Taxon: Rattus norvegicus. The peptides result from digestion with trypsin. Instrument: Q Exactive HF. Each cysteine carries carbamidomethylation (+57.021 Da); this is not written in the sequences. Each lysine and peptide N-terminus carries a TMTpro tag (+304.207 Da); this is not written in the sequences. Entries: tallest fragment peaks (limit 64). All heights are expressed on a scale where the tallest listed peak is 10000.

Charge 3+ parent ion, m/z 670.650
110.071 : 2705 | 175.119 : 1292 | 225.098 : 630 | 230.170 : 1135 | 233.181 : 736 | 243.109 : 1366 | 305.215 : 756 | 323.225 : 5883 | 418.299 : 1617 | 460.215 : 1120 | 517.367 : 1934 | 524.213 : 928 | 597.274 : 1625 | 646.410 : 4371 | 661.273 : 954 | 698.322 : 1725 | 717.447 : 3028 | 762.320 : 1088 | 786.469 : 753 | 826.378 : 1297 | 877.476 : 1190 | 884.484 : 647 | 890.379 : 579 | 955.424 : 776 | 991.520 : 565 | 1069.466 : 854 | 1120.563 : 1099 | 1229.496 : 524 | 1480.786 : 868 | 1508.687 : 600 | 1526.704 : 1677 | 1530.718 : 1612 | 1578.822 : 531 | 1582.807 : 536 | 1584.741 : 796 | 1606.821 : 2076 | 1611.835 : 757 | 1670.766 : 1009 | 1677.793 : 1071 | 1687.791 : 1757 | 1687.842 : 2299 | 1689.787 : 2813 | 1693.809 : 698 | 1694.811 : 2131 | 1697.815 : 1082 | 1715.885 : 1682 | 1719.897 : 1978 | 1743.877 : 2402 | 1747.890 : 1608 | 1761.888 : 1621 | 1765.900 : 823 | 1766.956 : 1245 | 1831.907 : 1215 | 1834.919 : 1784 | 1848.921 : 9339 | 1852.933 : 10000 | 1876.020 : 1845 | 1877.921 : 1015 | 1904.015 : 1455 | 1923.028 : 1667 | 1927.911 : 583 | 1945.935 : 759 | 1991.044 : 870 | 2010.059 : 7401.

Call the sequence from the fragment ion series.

The precursor ion at m/z 670.650 carries charge 3+, so its neutral mass is 2008.928 Da.

y-ion series, C-terminus onward, starting at 19.018 (water plus a proton):
y1 175.119: +156.101 = R
y ion 524.213: +349.094 = an unassigned stretch
y ion 661.273: +137.060 = H
y ion 762.320: +101.047 = T
y ion 890.379: +128.059 = Q
MH+ - last y ion: 1119.56 = an unassigned stretch

The b ladder begins at 1.007 (a proton) and is read from the N-terminus:
b1 418.299: +417.292 = L/I with the terminal +304.21
b2 517.367: +99.068 = V
b3 646.410: +129.043 = E
b4 717.447: +71.037 = A
b5 877.476: +160.029 = C(+57.02)
b6 991.520: +114.044 = N
b7 1120.563: +129.043 = E

From these steps alone: LVEACNEQTH[349.094]R. L stands for leucine or isoleucine, which have the same mass.

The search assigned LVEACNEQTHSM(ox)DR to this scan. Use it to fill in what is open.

SM(ox)D accounts for the 349.094 gap (calc. 349.094).
Whole peptide: calculated 2008.927 Da, measured 2008.928.

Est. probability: 0.99
Fragment assignments: 646.41 b3 | 717.45 b4 | 110.07 imm(H) | 517.37 b2 | 698.32 y6-64 | 597.27 y5-64 | 418.30 b1 | 826.38 y7-64 | 175.12 y1 | 877.48 b5 | 460.22 y4-64 | 1120.56 b7 | 762.32 y6 | 661.27 y5 | 524.21 y4 | 1069.47 y9-64 | 955.42 y8-64 | 305.22 intact tag | 890.38 y7 | 991.52 b6 | 1229.50 y10-64